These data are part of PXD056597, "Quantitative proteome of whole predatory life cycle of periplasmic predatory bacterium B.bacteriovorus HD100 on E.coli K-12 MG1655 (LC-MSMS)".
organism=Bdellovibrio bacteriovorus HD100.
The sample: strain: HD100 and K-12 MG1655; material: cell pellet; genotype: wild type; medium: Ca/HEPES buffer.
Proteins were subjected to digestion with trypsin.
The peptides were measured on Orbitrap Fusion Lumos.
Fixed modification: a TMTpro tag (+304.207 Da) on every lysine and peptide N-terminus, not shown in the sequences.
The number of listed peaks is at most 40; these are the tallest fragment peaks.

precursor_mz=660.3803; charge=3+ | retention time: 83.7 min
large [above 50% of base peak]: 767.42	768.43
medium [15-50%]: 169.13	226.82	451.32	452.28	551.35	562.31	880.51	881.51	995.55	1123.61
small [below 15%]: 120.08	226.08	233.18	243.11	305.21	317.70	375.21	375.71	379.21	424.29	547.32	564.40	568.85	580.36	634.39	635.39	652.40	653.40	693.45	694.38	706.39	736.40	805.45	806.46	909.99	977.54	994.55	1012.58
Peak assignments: {"y1 +K": 451.32, "b4": 736.40, "b7 +IGA": 977.54, "immonium F": 120.08, "intact tag": 305.21}
Match: MATQIGAFYLQK (90%)
Modifications: only the fixed ones
Calculated monoisotopic mass: 1978.1207 Da
Intensity explained: 9%
Cleavages seen: 3 of 11
Species: Bdellovibrio bacteriovorus
Observed mass: 1978.119 Da
Order not fixed by the main ion series: M1-Q4, I5-A7, F8-Q11